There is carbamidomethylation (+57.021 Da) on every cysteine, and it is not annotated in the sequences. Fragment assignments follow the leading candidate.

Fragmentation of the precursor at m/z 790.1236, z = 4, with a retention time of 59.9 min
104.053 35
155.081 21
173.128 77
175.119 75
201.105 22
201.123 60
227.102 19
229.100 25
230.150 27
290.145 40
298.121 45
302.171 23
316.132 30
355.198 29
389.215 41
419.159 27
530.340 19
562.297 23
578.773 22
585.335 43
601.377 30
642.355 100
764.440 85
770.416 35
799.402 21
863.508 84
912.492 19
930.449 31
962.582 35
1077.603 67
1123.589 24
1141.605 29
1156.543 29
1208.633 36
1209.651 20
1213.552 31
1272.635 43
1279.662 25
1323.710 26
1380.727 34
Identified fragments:
175.119 y_1 +R
290.145 y_2 +D
389.215 y_3 +V
585.335 y_5 +PV
642.355 y_6 +G
770.416 y_7 +Q
930.449 y_8 +C
1156.543 y_10 +PE
578.773 y_10^2
1213.552 y_11 +G
799.402 b_7
912.492 b_8 +L
1141.605 b_11 +GTA
1272.635 b_12 +M
1123.589 b_11-H2O
562.297 b_11-H2O^2
155.081 GP internal
201.105 MP-CO internal
227.102 PE internal
229.100 MP internal
298.121 PMS-H2O internal
316.132 PMS internal
104.053 imm. M
Proposed peptide: TSVVFHQLGTAMPMSVEEGPECQGPVVDR (0.85)
Molecular formula: C134H213N37O45S3
Intensity explained: 53%
Bond coverage: 13 of 28
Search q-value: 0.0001
Residues the ladder does not order: T1-Q7, G9-A11, P13-E18, P20-E21, P25-V26

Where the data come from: The biological material was derived from Homo sapiens. Enzyme used for proteolysis: trypsin. Recorded with HCD fragmentation (instrument: Q Exactive).